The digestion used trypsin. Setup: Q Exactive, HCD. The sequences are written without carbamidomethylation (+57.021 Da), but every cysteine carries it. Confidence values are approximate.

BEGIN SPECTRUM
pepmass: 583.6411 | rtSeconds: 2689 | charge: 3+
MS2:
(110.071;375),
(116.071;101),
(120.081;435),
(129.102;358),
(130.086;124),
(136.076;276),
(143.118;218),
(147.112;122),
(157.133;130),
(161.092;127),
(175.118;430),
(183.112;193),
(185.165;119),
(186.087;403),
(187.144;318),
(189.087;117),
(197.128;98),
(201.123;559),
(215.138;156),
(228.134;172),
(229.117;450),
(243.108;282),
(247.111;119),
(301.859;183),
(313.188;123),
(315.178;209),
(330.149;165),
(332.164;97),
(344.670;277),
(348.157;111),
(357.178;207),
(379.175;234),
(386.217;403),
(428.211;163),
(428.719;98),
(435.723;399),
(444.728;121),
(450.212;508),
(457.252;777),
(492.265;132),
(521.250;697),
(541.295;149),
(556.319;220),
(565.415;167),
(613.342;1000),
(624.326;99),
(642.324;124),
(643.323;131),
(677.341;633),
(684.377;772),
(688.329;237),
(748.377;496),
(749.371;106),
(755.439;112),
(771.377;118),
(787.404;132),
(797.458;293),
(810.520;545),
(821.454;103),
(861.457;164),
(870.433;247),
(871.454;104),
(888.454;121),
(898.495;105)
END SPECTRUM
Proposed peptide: VEQALM(ox)VTIAGVAAGM(ox)R - high, 99%
Modifications: oxidation on M6 and oxidation on M16; Molecular formula: C73H129N21O24S2; Theoretical neutral mass: 1747.8961 Da; Precursor mass error: +3.1 ppm; Share of listed intensity explained: 58%; Cleavages seen: 13 of 16; Neutral mass: 1747.901 Da
Interpreted peaks:
- 175.118: y1
- 201.123: a2
- 228.134: int AGV
- 229.117: b2
- 313.188: int QAL
- 315.178: y3-CH4SO
- 330.149: int M(ox)VT-H2O
- 332.164: int ALM(ox)
- 348.157: int M(ox)VT
- 357.178: b3
- 379.175: y3
- 386.217: y4-CH4SO
- 428.211: b4
- 450.212: y4
- 457.252: y5-CH4SO
- 521.250: y5
- 541.295: b5
- 556.319: y6-CH4SO
- 613.342: y7-CH4SO
- 677.341: y7
- 684.377: y8-CH4SO
- 688.329: b6
- 748.377: y8
- 787.404: b7
- 797.458: y9-CH4SO
- 861.457: y9
- 870.433: b8-H2O
- 888.454: b8